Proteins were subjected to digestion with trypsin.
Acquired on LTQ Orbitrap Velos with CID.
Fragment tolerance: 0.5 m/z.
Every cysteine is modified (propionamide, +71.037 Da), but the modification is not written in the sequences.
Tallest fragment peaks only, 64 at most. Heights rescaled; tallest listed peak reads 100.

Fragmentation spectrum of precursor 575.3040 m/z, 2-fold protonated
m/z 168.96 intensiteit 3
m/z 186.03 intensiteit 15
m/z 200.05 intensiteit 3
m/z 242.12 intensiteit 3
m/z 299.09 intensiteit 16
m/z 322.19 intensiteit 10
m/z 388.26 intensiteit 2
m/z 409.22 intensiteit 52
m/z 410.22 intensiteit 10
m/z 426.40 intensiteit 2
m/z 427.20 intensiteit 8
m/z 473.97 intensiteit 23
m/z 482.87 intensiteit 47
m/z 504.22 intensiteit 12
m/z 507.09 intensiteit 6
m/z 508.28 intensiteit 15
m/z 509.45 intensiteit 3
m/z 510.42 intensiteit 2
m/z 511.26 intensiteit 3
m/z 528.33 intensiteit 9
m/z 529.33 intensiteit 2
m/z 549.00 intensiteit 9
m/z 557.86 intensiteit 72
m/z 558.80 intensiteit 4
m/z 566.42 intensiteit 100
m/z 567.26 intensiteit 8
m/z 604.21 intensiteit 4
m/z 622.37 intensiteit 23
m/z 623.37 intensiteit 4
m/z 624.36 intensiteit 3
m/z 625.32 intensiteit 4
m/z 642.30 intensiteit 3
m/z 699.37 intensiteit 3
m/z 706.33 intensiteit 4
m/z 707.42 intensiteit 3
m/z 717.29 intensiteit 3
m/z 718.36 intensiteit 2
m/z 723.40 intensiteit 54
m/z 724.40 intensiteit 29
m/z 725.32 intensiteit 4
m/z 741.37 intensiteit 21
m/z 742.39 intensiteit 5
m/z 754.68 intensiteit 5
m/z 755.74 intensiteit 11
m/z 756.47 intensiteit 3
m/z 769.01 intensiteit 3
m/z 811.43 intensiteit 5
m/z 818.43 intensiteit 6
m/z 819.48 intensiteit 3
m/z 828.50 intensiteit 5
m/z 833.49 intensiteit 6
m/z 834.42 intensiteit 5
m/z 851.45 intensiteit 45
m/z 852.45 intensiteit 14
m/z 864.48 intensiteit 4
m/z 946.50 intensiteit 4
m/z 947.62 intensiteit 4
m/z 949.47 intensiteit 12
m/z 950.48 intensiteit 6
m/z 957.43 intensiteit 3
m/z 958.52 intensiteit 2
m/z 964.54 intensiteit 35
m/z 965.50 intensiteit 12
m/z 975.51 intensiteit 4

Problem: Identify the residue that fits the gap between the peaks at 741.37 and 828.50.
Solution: The match is serine (S): gap 87.13, residue mass 87.03.

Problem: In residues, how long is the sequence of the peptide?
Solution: Residue count: 10.

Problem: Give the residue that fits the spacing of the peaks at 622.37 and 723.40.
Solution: The peaks are 101.03 apart, matching threonine (T) with residue mass 101.05.

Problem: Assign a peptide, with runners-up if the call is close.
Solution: {"GQLQTNVSFR": 0.99}

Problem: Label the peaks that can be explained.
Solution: 322.19 is y2+, 409.22 is y3+, 508.28 is y4+, 622.37 is y5+, 723.40 is y6+, 851.45 is y7+, 964.54 is y8+, 482.87 is y8++, 186.03 is b2+, 299.09 is b3+, 427.20 is b4+, 528.33 is b5+, 642.30 is b6+, 741.37 is b7+, 828.50 is b8+, 975.51 is b9+, 706.33 is y6-NH3+, 833.49 is y7-H2O+, 946.50 is y8-H2O+, 473.97 is y8-H2O++, 511.26 is b5-NH3+, 625.32 is b6-NH3+, 811.43 is b8-NH3+, 957.43 is b9-H2O+, 566.42 is precursor-H2O++, 509.45 is y4+ M+1, 529.33 is b5+ M+1, 623.37 is y5+ M+1, 742.39 is b7+ M+1, 852.45 is y7+ M+1, 965.50 is y8+ M+1

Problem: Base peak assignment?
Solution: Ion precursor-H2O++ is the peak at m/z 566.42: the whole peptide after loss of water.

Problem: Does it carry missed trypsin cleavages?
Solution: It has none.